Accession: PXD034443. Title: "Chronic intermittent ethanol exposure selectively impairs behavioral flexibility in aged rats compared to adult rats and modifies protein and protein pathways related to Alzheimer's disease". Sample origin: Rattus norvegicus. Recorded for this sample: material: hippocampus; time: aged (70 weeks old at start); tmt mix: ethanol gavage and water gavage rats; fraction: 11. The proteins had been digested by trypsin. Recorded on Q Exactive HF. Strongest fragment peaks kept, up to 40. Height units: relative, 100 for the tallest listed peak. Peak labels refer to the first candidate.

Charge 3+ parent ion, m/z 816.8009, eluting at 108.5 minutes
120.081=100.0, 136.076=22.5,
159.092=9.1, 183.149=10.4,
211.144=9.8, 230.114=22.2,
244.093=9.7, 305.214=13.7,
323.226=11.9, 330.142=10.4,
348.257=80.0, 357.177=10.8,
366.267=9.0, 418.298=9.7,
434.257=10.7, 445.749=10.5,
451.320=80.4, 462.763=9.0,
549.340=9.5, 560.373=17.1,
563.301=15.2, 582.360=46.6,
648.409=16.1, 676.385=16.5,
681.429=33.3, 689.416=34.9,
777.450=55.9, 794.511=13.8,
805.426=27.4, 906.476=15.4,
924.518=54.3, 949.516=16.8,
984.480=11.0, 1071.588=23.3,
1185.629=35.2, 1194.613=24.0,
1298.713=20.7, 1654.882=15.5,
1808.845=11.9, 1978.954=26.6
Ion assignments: y1 at 451.320, y2 at 582.360, y3 at 681.429, y4 at 794.511, b1 at 418.298, b2 at 549.340, b3 at 648.409, b4 at 777.450, b5 at 924.518, b6 at 1071.588, b7 at 1185.629, b8 at 1298.713, b11 at 1654.882, internal-NE at 244.093, internal-LNE at 357.177, imm(F) at 120.081, cleaved tag at 305.214
Suggested sequence: [TMTpro]-LMVEFFNILNEIVMK[TMTpro] (0.99)
Monoisotopic mass: 2447.3817 Da
Precursor error: -0.4 ppm
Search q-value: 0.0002
Precursor neutral mass: 2447.381 Da
Order not fixed by the main ion series: L9-E11